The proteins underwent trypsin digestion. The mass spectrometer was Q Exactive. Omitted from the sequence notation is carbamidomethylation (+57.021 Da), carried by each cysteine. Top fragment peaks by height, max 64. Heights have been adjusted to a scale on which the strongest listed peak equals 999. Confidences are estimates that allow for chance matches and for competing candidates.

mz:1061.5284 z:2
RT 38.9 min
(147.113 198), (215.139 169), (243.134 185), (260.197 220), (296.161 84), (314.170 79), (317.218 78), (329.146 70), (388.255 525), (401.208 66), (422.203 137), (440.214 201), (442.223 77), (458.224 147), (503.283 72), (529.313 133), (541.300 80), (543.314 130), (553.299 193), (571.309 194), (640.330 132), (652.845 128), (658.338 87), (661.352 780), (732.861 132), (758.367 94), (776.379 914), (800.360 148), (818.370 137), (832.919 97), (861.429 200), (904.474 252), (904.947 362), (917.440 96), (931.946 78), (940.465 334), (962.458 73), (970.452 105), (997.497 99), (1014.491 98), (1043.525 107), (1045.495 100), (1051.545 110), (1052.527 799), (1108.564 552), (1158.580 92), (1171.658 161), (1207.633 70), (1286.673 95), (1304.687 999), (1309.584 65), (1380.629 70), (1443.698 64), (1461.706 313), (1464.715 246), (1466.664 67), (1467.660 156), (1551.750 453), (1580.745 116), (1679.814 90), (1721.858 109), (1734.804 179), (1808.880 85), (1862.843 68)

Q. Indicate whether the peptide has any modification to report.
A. Yes. What should be reported: deamidation on N14.

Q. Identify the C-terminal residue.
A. K (lysine).

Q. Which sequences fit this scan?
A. ELASGLSCPVGFKN[Deamidated]GTDGAIK - 99%

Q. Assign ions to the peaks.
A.
y1 147.113
y2 260.197
y4 388.255
y5 503.283
y7 661.352
y8 776.379
y9 904.474
y10 1051.545
y11 1108.564
y12 1207.633
y13 1304.687
y13 2+ 652.845
y14 1464.715
y14 2+ 732.861
y15 1551.750
y16 2+ 832.919
y17 1721.858
y17 2+ 861.429
y18 1808.880
y18 2+ 904.947
y19 2+ 940.465
b2 243.134
b3 314.170
b5 458.224
b6 571.309
b7 658.338
b8 818.370
b10 1014.491
b14 1461.706
b17 1734.804
y8-H2O 758.367
y13-H2O 1286.673
b3-H2O 296.161
b5-H2O 440.214
b6-H2O 553.299
b7-H2O 640.330
b8-H2O 800.360
b14-H2O 1443.698
a2 215.139
a6 543.314
precursor-H2O 2+ 1052.527
int. PVGFK 529.313

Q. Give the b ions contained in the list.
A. b2, b3, b5, b6, b7, b8, b10, b14 and b17.

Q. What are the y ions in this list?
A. y1, y2, y4, y5, y7, y8, y9, y10, y11, y12, y13, y14, y15, y16, y17, y18 and y19.

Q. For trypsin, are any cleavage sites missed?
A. Yes; the enzyme missed 1, after K13.

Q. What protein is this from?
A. Phospho-2-dehydro-3-deoxyheptonate aldolase (aroG, A0A6L9JM44), residues 174 to 194.